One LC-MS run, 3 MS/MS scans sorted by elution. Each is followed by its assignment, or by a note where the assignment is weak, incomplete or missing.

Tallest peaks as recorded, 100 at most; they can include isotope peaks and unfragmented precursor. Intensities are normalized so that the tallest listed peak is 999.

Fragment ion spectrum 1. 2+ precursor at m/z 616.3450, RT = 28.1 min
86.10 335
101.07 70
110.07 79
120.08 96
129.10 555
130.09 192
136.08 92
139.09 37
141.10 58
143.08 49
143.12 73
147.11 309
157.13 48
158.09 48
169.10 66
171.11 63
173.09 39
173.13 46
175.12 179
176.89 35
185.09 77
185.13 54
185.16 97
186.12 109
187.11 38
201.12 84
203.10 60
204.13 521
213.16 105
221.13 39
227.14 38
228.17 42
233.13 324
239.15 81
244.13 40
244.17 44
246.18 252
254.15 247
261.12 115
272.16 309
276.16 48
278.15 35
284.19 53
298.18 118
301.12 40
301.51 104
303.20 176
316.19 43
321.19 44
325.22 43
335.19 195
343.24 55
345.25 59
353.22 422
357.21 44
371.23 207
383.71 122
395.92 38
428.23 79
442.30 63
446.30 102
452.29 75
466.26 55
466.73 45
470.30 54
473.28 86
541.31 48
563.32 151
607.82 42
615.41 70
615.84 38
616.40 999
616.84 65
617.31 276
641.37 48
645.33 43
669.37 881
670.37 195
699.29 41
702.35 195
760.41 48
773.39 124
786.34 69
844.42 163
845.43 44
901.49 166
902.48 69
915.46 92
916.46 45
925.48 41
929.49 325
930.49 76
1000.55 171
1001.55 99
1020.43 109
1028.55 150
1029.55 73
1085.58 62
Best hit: VRD[Carbamidomethyl]LQPYVGK (possible, 50%) or [Carbamidomethyl]-VRDLQPYVGK (unlikely, 15%)
The fragments leave the site open.
Fragment annotation, assuming the first: {"147.11": "y1", "204.13": "y2", "303.20": "y3", "466.26": "y4", "563.32": "y5", "428.23": "b3", "541.31": "b4", "669.37": "b5", "335.19": "b5(2+)", "383.71": "b6(2+)", "929.49": "b7", "1028.55": "b8", "1085.58": "b9", "129.10": "y1-H2O", "130.09": "y1-NH3", "186.12": "y2-H2O", "187.11": "y2-NH3", "239.15": "b2-NH3", "641.37": "a5", "901.49": "a7", "607.82": "p-NH3(2+)", "86.10": "immonium L/I", "101.07": "immonium Q", "136.08": "immonium Y", "670.37": "b5 13C", "902.48": "a7 13C", "930.49": "b7 13C", "1029.55": "b8 13C"}

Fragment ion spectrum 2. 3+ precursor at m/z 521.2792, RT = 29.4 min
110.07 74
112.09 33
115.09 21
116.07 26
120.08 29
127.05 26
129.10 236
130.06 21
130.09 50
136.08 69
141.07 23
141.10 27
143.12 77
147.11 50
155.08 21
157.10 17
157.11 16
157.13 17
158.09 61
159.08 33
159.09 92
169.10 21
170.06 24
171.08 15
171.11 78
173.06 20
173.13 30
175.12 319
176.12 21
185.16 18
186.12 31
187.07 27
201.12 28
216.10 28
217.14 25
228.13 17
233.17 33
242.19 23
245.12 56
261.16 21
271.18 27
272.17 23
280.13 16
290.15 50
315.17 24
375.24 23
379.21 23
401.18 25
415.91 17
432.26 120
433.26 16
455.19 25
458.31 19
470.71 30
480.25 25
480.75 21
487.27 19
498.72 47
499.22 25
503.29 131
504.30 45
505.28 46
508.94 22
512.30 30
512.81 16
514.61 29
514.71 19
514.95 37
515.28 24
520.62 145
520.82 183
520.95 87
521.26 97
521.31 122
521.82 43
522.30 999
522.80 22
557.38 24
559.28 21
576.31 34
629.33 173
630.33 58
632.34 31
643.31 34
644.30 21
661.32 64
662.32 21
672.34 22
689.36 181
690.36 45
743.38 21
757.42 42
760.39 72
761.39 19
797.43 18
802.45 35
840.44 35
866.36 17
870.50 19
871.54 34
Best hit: STEK[Carbamidomethyl]SAVIGEAGSLR (unlikely, 35%) or [Carbamidomethyl]-STEKSAVIGEAGSLR (unlikely, 30%) or STE[Carbamidomethyl]KSAVIGEAGSLR (unlikely, 5%)
The fragments leave the site open.
Fragment annotation, assuming the first: {"175.12": "y1", "375.24": "y3", "432.26": "y4", "503.29": "y5", "632.34": "y6", "689.36": "y7", "802.45": "y8", "661.32": "b6", "760.39": "b7", "157.11": "y1-H2O", "158.09": "y1-NH3", "271.18": "y2-NH3", "171.08": "b2-H2O", "643.31": "b6-H2O", "216.10": "internal AGS", "112.09": "immonium R-NH3", "176.12": "y1 13C", "433.26": "y4 13C", "504.30": "y5 13C", "662.32": "b6 13C", "690.36": "y7 13C", "761.39": "b7 13C"}

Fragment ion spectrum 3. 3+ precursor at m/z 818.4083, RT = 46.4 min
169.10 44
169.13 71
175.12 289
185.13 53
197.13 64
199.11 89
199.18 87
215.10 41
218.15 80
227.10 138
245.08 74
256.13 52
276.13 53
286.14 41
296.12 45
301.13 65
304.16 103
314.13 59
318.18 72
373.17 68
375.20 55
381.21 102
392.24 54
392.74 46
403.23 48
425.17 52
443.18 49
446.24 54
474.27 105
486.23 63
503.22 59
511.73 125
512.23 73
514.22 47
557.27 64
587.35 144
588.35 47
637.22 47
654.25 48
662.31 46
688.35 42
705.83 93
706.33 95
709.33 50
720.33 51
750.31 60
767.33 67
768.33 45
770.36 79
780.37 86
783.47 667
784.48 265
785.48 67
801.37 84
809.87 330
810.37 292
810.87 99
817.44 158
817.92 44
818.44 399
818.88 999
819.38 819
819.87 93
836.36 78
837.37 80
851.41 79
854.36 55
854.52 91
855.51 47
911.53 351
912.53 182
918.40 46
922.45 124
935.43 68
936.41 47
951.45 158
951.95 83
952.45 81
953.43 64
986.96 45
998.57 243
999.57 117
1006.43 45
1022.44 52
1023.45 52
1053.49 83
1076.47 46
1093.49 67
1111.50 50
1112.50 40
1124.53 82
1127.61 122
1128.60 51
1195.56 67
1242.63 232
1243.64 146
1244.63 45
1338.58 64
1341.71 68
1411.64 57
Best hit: QSHDGELSVSAVDESGAPVLAVER via the M+1 peak (confident, 99%)
PTMs: none
Elemental formula: C102H166N30O40
Bonds covered: 16 of 23
Fragment annotation: {"175.12": "y1", "304.16": "y2", "403.23": "y3", "474.27": "y4", "587.35": "y5", "783.47": "y7", "392.24": "y7(2+)", "854.52": "y8", "911.53": "y9", "998.57": "y10", "1127.61": "y11", "1242.63": "y12", "1341.71": "y13", "654.25": "b6", "767.33": "b7", "854.36": "b8", "953.43": "b9", "1111.50": "b11", "637.22": "b6-NH3", "750.31": "b7-NH3", "836.36": "b8-H2O", "935.43": "b9-H2O", "936.41": "b9-NH3", "1022.44": "b10-H2O", "511.73": "b10-H2O(2+)", "1093.49": "b11-H2O", "169.10": "internal AP", "169.13": "internal PV-CO", "185.13": "internal LA", "197.13": "internal PV", "215.10": "internal VD", "245.08": "internal DE", "286.14": "internal AVD", "373.17": "internal SAVD", "392.74": "y7(2+) 13C", "512.23": "b10-H2O(2+) 13C", "768.33": "b7 13C", "784.48": "y7 13C", "785.48": "y7 13C2", "912.53": "y9 13C", "999.57": "y10 13C", "1023.45": "b10-H2O 13C", "1112.50": "b11 13C", "1243.64": "y12 13C"}

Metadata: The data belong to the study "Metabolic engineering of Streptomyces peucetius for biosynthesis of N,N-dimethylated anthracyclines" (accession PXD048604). Taxonomy: Streptomyces peucetius subsp. caesius. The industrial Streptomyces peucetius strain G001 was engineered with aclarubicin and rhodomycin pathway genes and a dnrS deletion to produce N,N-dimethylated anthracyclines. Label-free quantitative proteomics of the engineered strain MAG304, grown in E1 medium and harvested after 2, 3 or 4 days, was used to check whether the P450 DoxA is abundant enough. Biomass lysed in SDS buffer, chloroform-methanol precipitation, RapiGest, DTT/iodoacetamide, trypsin digestion, StageTip C18 desalting; nanoLC (HSS T3 C18) on Q Exactive HF, positive DDA, MaxQuant LFQ. Digestion was done with trypsin. Acquisition: HCD on Q Exactive HF.